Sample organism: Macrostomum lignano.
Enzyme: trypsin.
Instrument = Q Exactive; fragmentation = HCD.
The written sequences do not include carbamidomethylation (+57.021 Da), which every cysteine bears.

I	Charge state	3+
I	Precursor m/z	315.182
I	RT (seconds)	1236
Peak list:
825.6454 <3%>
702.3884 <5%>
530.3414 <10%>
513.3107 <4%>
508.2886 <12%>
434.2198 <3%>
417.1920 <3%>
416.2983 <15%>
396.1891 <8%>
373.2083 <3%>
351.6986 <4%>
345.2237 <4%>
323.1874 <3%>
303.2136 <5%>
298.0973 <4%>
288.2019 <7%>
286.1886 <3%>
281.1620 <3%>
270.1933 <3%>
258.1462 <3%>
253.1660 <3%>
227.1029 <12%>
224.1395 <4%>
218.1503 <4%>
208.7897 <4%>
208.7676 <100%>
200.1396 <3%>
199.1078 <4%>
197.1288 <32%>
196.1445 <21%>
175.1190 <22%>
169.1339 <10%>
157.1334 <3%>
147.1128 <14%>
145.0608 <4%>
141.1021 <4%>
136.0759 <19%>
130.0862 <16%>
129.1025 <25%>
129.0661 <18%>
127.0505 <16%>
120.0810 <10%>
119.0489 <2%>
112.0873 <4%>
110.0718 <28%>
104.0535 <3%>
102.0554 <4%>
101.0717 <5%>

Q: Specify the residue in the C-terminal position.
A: K (lysine).

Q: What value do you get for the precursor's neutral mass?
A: 942.524 Da, i.e. (m/z − 1.00728) × 3.

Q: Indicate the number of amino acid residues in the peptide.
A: Residue count: 8.

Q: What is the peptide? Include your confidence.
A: QIGDNLRK
Reliability: high
Alternatives: none in contention

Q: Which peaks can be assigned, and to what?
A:
129.1025  y1-H2O
130.0862  y1-NH3
416.2983  y3
147.1128  y1
530.3414  y4
396.1891  b4-H2O
303.2136  y2
702.3884  y6
101.0717  a1
112.0873  imm(R-NH3)
351.6986  y6²⁺
513.3107  y4-NH3
224.1395  b2-H2O
281.1620  b3-H2O
200.1396  y3-NH3²⁺
323.1874  y5²⁺
286.1886  y2-NH3

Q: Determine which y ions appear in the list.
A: y1, y2, y3, y4, y5 and y6.

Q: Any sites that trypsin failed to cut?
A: Number missed: 1, directly after R7.

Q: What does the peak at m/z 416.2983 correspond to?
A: m/z: 416.2983 | Ion: y3 | Description: the last 3 residues (LRK), charge 1+

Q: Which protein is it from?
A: Aldehyde dehydrogenase (NAD(+)) (A0A1I8JDG5), residues 2167 to 2174; the same sequence is also encoded elsewhere (other genes: 4).